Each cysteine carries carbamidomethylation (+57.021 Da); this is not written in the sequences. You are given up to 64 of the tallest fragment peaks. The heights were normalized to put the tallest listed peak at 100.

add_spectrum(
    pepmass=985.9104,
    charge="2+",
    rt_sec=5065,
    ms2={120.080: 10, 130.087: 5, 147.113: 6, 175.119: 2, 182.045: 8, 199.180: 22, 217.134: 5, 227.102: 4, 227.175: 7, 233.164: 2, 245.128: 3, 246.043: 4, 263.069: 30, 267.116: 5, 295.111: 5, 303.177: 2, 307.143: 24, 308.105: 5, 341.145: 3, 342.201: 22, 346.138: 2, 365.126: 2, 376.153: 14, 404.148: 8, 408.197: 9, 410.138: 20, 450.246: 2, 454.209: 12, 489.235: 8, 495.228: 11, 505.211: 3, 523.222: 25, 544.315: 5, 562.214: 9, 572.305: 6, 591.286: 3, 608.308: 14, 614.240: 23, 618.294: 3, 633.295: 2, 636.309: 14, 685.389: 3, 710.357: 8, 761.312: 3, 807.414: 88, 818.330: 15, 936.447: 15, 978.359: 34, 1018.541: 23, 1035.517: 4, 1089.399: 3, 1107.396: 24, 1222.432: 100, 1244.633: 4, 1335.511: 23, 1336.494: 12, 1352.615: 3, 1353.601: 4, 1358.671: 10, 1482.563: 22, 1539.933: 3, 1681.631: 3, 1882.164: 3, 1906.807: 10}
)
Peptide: ILDM[Oxidation]FIDECGFCFCK - high
Chemical formula: C86H127N19O26S4 | Mass error: -1.0 ppm | Intensity explained: 66% | Bonds covered: 13 of 14 | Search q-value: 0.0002 | Precursor neutral mass: 1969.806 Da | Residues the ladder does not order: none
Fragment annotation: 120.08 = immonium F, 130.09 = y1-NH3, 147.11 = y1, 199.18 = a2, 227.18 = b2, 263.07 = internal-DM[Oxidation], 267.12 = internal-M[Oxidation]F-CO, 295.11 = internal-M[Oxidation]F, 307.14 = y2, 308.11 = internal-FC, 342.20 = b3, 365.13 = internal-CGF, 376.15 = internal-LDM[Oxidation], 408.20 = internal-M[Oxidation]FI, 410.14 = internal-DM[Oxidation]F, 454.21 = y3, 489.24 = b4, 523.22 = internal-LDM[Oxidation]F, 572.31 = b5-CH4SO, 608.31 = a5, 614.24 = y4, 618.29 = b5-H2O, 636.31 = b5, 685.39 = b6-CH4SO, 761.31 = y5, 818.33 = y6, 978.36 = y7, 1089.40 = y8-H2O, 1107.40 = y8, 1222.43 = y9, 1335.51 = y10, 1482.56 = y11
Likely also present: LIFRPNYNPENPFSDDVEPPYFQR, 3+, precursor 985.48. Ions: 175.12 = y1, 303.18 = y2, 450.25 = y3, 710.36 = y5, 807.41 = y6, 1018.54 = b8, 1035.52 = y8, 1244.63 = b10, 1352.62 = y11

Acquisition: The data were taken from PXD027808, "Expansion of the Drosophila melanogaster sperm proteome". Material from Drosophila melanogaster was analysed. Recorded for this sample: strain: w1118; material: sperm from seminal vesicles; time: 7 days old; medium: cornmeal medium. The digest was prepared with trypsin. The instrument was Q Exactive.